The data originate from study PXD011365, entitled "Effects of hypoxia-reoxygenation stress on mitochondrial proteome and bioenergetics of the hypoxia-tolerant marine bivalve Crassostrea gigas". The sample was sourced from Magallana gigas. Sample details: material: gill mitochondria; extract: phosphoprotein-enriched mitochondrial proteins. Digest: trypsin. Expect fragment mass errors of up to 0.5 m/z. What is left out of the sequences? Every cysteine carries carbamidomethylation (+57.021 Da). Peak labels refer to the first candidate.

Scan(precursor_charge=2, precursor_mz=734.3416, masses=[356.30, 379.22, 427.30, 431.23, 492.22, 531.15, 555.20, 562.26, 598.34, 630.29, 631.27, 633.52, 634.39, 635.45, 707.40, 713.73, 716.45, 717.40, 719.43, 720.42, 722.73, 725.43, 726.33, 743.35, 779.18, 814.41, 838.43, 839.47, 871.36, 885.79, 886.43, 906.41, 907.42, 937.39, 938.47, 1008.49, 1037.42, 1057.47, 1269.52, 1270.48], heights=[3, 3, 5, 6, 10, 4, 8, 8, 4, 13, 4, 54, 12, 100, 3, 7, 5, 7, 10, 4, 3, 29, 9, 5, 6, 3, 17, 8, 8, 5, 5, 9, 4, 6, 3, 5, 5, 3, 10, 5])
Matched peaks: y3 +QQR = 431.23, y4 +M = 562.26, y6 +LY = 838.43, y7 +V = 937.39, y8 +A = 1008.49, y10^2 +PC = 633.52, b5 = 531.15, b6 +V = 630.29, b7 +L = 743.35, b8 +Y = 906.41, b9 +M = 1037.42, y5-H2O = 707.40, b6 iso1 = 631.27, y6 iso1 = 839.47, b8 iso1 = 907.42, y7 iso1 = 938.47
Plausible peptides:
1) SDPCAVLYMQQR (high)
Elemental formula: C61H98N18O20S2; Error: +2.7 ppm; Bonds covered: 7 of 11; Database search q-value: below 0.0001